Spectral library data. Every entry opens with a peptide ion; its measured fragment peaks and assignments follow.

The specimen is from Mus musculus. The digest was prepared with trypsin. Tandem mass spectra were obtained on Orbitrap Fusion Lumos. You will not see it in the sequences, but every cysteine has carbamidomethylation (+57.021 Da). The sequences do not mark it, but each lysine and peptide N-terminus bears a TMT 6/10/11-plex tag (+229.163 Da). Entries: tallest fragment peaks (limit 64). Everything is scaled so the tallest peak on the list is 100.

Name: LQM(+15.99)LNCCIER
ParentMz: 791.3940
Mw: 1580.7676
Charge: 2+
masses: [230.171, 759.393, 175.119, 315.260, 1360.653, 343.255, 471.314, 1175.531, 376.276, 724.356, 554.351, 248.181, 1047.471, 443.319, 1359.653, 716.867, 1288.619, 781.477, 133.043, 601.389, 772.933, 1158.510, 667.435, 269.125, 471.258, 1101.539, 750.880, 695.843, 964.435, 834.326, 186.153, 188.160, 851.350, 577.278, 176.160, 173.150, 688.835, 275.081, 941.509, 158.093, 737.308, 309.678, 417.266, 1073.545, 1345.637, 331.218, 417.246, 1010.529, 631.290, 178.301, 700.880, 720.283, 287.136, 343.145, 618.347, 944.477, 1342.624, 435.112, 445.262, 246.127, 586.304, 613.422, 723.874, 560.249]
heights: [100, 42, 39, 29, 28, 28, 21, 20, 19, 17, 17, 16, 14, 12, 11, 10, 10, 9, 9, 8, 8, 8, 8, 7, 7, 7, 7, 7, 7, 6, 6, 6, 6, 6, 6, 5, 5, 5, 5, 5, 5, 5, 4, 4, 4, 4, 4, 4, 4, 4, 4, 4, 4, 4, 4, 4, 3, 3, 3, 3, 3, 3, 3, 3]
ann: ["whole tag", "prec-CH4SO^2", "y1", "a1", null, "b1", "b2", "y9-CH4SO", null, null, "b3-CH4SO", null, "y8-CH4SO", "a2", null, null, null, "b5-CH4SO", "C(cam) immonium", null, null, null, "b4-CH4SO", null, null, "b7-CH4SO", null, null, "y7", "y6-NH3", null, null, "y6", "y4", null, null, null, null, "b6-CH4SO", "y1-NH3", "y5", null, null, null, null, null, "y3", null, null, null, null, "y5-NH3", "y2-NH3", null, "b3", null, null, "NCC internal", null, null, null, null, null, "y4-NH3"]
Estimated confidence: 99%

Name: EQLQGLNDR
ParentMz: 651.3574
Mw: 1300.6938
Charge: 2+
masses: [175.119, 785.436, 230.170, 359.029, 758.388, 136.076, 1144.576, 487.272, 376.277, 1147.583, 517.273, 429.267, 359.213, 475.345, 600.355, 1127.562, 158.093, 629.346, 301.208, 500.303, 728.414, 167.056, 355.071, 1143.571, 921.451, 574.413, 943.495, 273.213, 331.218, 574.297, 273.120, 239.096, 926.465, 230.077, 572.361, 342.999, 225.043, 387.163, 299.062, 825.146, 685.326, 290.146, 660.033, 377.502, 1126.562, 137.300, 492.208, 124.149, 983.441, 183.383, 907.342, 133.824, 326.873, 153.999, 139.384, 306.142, 122.059, 242.881]
heights: [100, 72, 64, 63, 54, 46, 46, 44, 36, 25, 25, 23, 23, 23, 21, 20, 20, 19, 17, 16, 15, 15, 14, 13, 12, 11, 11, 11, 10, 10, 10, 10, 10, 9, 9, 9, 9, 9, 8, 8, 8, 8, 8, 8, 8, 8, 8, 8, 7, 7, 7, 7, 7, 7, 6, 6, 6, 6]
ann: ["y1", "b5", "whole tag", null, null, null, null, "b2", null, null, "y4", null, "b1", null, "b3", null, "y1-NH3", null, null, null, "b4", null, null, null, null, null, "y8", null, "a1", "y5", "y2-NH3", null, "y8-NH3", null, "a3", null, null, "y3-NH3", null, null, "y6-NH3", "y2", null, null, null, null, null, null, null, null, null, null, null, null, null, null, null, null]
Estimated confidence: 99%

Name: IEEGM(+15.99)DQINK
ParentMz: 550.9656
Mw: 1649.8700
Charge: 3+
masses: [490.320, 658.362, 230.171, 376.277, 601.341, 603.404, 472.298, 856.426, 175.119, 343.255, 473.294, 944.521, 727.457, 437.230, 805.398, 920.424, 640.352, 133.061, 598.414, 315.260, 428.717, 527.377, 947.529, 714.436, 946.532, 741.400, 573.345, 379.717, 713.405, 984.485, 197.129, 375.200, 244.093, 943.522, 414.292, 301.208, 392.725, 120.081, 801.448, 492.747, 501.288, 798.494, 428.225, 419.712, 312.156, 405.714, 872.485, 414.720, 1048.484, 158.093, 688.364, 301.174, 622.341, 313.244, 273.213, 444.303, 396.709, 136.076, 371.204, 248.181, 956.490, 758.426, 927.535, 188.160]
heights: [100, 81, 55, 37, 30, 30, 29, 24, 16, 16, 16, 14, 13, 13, 12, 12, 11, 10, 9, 9, 9, 9, 9, 9, 9, 9, 8, 8, 8, 7, 7, 7, 7, 7, 7, 6, 6, 6, 6, 5, 5, 5, 5, 5, 5, 4, 4, 4, 4, 4, 4, 4, 4, 4, 4, 4, 4, 3, 3, 3, 3, 3, 3, 3]
ann: ["y2", "b4", "whole tag", "y1", "b3", "y3", "b2", "b6-CH4SO", null, "b1", "y2-NH3", null, null, null, "b5", "b6", "b4-H2O", null, null, "a1", null, null, null, "y4-NH3", null, "b5-CH4SO", "a3", null, null, "b7-CH4SO", null, null, "DQ internal", null, null, null, null, null, null, null, null, null, null, null, null, null, null, null, "b7", null, null, null, null, null, null, "a2", null, null, null, null, null, null, null, null]
Estimated confidence: 99%